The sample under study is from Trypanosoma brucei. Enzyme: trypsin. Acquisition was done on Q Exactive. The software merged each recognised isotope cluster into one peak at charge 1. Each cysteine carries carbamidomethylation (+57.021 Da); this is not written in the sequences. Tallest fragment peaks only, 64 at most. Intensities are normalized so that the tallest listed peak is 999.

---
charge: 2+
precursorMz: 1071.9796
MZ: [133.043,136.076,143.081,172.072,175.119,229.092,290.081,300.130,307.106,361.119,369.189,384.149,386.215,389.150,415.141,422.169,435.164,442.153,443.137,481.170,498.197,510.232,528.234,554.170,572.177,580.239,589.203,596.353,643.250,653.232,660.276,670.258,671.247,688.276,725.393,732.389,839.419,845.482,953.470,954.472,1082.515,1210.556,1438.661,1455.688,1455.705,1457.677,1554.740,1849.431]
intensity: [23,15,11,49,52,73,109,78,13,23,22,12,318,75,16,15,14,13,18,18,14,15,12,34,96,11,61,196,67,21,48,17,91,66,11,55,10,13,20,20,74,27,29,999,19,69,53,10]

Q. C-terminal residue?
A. Arginine [R].

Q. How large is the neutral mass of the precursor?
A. Using (m/z − 1.00728) × 2, the mass is 2141.945 Da.

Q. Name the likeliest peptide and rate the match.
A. NGGACEVPFEENNEPIPNR (99%)

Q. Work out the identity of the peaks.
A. 1455.69 (y12); 386.22 (y3); 596.35 (y5); 290.08 (int. CE); 572.18 (b6-NH3); 671.25 (b7-NH3); 300.13 (b4); 389.15 (int. CEV); 1082.52 (y9); 229.09 (b3); 688.28 (b7); 589.20 (b6); 1554.74 (y13); 175.12 (y1); 172.07 (b2); 660.28 (a7); 1438.66 (y12-NH3); 133.04 (C(cam) immonium); 361.12 (int. ACE); 369.19 (y3-NH3); 954.47 (y8 isotope); 953.47 (y8); 443.14 (b5-NH3); 670.26 (b7-H2O); 442.15 (b5-H2O); 725.39 (y6)

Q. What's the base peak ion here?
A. m/z 1455.688 corresponds to y12, i.e. the last 12 residues (PFEENNEPIPNR), charge 1+.

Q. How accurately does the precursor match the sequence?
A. The m/z should be 1071.9791 in theory, so the error is +0.5 ppm.